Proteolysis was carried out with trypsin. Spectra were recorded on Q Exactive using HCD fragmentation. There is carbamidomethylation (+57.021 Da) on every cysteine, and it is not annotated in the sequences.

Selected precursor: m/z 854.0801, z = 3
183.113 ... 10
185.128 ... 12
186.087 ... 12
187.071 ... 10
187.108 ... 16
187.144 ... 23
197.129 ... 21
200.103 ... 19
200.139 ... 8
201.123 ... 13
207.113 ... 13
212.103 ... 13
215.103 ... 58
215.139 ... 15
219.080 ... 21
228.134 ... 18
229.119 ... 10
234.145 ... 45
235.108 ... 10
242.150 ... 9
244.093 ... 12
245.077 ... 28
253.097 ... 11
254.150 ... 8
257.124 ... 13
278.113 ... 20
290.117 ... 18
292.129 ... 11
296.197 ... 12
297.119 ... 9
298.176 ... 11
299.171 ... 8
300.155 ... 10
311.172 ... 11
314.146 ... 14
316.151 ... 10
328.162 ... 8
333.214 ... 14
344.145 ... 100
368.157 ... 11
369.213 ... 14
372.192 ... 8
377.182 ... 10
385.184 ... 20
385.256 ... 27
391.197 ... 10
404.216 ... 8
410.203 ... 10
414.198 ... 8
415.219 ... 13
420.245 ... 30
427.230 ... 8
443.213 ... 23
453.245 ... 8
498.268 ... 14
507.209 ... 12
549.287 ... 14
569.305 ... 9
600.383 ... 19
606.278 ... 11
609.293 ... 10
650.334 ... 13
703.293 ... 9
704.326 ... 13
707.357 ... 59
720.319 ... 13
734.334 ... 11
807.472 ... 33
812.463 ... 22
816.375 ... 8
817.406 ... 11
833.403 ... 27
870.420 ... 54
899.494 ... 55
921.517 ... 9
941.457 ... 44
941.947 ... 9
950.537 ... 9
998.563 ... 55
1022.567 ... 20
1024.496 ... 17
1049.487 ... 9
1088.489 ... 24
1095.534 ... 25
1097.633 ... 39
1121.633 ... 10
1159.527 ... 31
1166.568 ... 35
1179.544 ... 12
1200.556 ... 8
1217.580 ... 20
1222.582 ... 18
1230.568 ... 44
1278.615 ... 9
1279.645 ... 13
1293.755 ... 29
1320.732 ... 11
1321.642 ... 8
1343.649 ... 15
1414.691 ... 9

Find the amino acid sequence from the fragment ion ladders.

The uncharged mass of the precursor at m/z 854.0801 (3+) is 2559.218 Da.

y series, C-terminal residue first, counted from water plus a proton (19.018):
y2 234.145: +215.127 = a gap consistent with K + S
y3 333.214: +99.069 = V
y4 420.245: +87.031 = S
y5 549.287: +129.042 = E
y6 650.334: +101.047 = T
y7 707.357: +57.023 = G
y8 870.420: +163.063 = Y
y9 941.457: +71.037 = A
y10 1088.489: +147.032 = M(+15.99)
y11 1159.527: +71.038 = A
y12 1230.568: +71.041 = A
y13 1343.649: +113.081 = L/I
y14 1414.691: +71.042 = A
Spacing between the final y ion and MH+: 1145.53 = unidentified residues

The b series goes from the N-terminus, and its starting value is a proton (1.007):
b2 215.103: +214.096 = a gap consistent with D + V
b3 344.145: +129.042 = E
b4 443.213: +99.068 = V
b5 606.278: +163.065 = Y
b6 720.319: +114.041 = N
b7 833.403: +113.084 = L/I
b(n) 1217.580: +384.177 = unidentified residues

Across the two ladders, b 833.403 to the complement of y 1414.691: 313.14 = unidentified residues

Sequence with mass gaps: [214.096]EVYNL[313.14]ALAAM[Oxidation]AYGTESV[215.127]. Mass does not tell L from I, so L stands for either.

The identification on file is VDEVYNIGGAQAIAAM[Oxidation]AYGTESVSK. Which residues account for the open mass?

The gap of 214.096 is VD, calculated 214.095.
The gap of 313.14 is GGAQ, calculated 313.139.
The gap of 215.127 is SK, calculated 215.127.
Whole peptide: calculated 2559.216 Da, measured 2559.218.

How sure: 0.99
Ion assignments: 186.087 [internal GGA]; 187.108 [a2]; 215.103 [b2]; 228.134 [internal IGG]; 234.145 [y2]; 257.124 [internal GAQ]; 290.117 [internal AAM[Oxidation]]; 292.129 [internal AYG]; 299.171 [internal IGGA]; 314.146 [internal GGAQ]; 316.151 [a3]; 328.162 [internal GAQA]; 333.214 [y3]; 344.145 [b3]; 377.182 [internal VYN]; 391.197 [internal YNI]; 415.219 [a4]; 420.245 [y4]; 443.213 [b4]; 507.209 [internal DEVY]; 549.287 [y5]; 606.278 [b5]; 650.334 [y6]; 703.293 [b6-NH3]; 707.357 [y7]; 720.319 [b6]; 816.375 [b7-NH3]; 833.403 [b7]; 870.420 [y8]; 941.457 [y9]; 1024.496 [y10-CH4SO]; 1088.489 [y10]; 1095.534 [y11-CH4SO]; 1159.527 [y11]; 1166.568 [y12-CH4SO]; 1200.556 [b12-NH3]; 1217.580 [b12]; 1230.568 [y12]; 1279.645 [y13-CH4SO]; 1343.649 [y13]; 1414.691 [y14]
Looks chimeric with: GLENPVVVSPDLGGVVR/2 at m/z 853.98, with 300.155 [b3]; 414.198 [b4]; 600.383 [y6]; 812.463 [y8]; 899.494 [y9]; 998.563 [y10]; 1097.633 [y11]; 1293.755 [y13]